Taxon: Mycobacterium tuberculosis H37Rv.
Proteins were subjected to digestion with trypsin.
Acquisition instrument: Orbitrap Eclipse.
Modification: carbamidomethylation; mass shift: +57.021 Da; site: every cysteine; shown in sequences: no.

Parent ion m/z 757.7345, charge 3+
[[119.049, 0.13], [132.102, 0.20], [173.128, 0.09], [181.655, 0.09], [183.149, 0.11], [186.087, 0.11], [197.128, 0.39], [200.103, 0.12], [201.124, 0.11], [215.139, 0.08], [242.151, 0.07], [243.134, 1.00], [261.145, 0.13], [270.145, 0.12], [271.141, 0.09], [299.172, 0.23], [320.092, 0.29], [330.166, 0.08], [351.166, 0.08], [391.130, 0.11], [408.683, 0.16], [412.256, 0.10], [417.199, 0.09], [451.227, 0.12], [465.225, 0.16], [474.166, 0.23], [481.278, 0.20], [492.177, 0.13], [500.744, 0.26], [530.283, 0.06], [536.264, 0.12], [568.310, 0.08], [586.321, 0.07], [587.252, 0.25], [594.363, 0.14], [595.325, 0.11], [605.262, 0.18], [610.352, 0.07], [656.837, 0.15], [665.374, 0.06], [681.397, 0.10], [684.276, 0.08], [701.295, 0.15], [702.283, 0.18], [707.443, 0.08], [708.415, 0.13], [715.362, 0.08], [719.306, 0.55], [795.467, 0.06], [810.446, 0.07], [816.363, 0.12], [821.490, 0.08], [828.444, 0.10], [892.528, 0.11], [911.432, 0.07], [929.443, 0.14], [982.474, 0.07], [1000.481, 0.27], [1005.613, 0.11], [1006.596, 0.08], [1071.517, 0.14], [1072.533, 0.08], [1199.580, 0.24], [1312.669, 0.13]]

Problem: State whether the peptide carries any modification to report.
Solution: Yes, the peptide is modified: oxidation on M3.

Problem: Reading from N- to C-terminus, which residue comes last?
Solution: L/I, leucine or isoleucine.

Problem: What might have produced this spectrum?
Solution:
1. DGM[+15.9949]ATLNPLAAQIIGQLSSLEI (prob. 0.99)

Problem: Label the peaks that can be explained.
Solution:
| m/z | ion |
|---|---|
| 243.134 | y2-H2O |
| 719.306 | b7 |
| 197.128 | int. TL-H2O |
| 320.092 | b3 |
| 1000.481 | b10 |
| 587.252 | b6-H2O |
| 1199.580 | b12 |
| 474.166 | b5-H2O |
| 299.172 | int. IGQ |
| 481.278 | int. PLAAQ |
| 132.102 | y1 |
| 702.283 | b7-NH3 |
| 605.262 | b6 |
| 701.295 | b7-H2O |
| 594.363 | int. PLAAQI |
| 1071.517 | b11 |
| 929.443 | b9 |
| 492.177 | b5 |
| 261.145 | y2 |
| 1312.669 | b13 |
| 816.363 | b8 |
| 200.103 | int. AQ |
| 391.130 | b4 |
| 186.087 | int. GQ |
| 201.124 | int. LS |
| 412.256 | int. QIIG |
| 828.444 | y8-H2O |
| 417.199 | int. SSLE |
| 173.128 | int. LS-CO |
| 271.141 | int. AAQ |
| 215.139 | int. TL |
| 330.166 | int. SLE |
| 242.151 | int. QI |
| 982.474 | b10-H2O |
| 911.432 | b9-H2O |
| 530.283 | y5-H2O |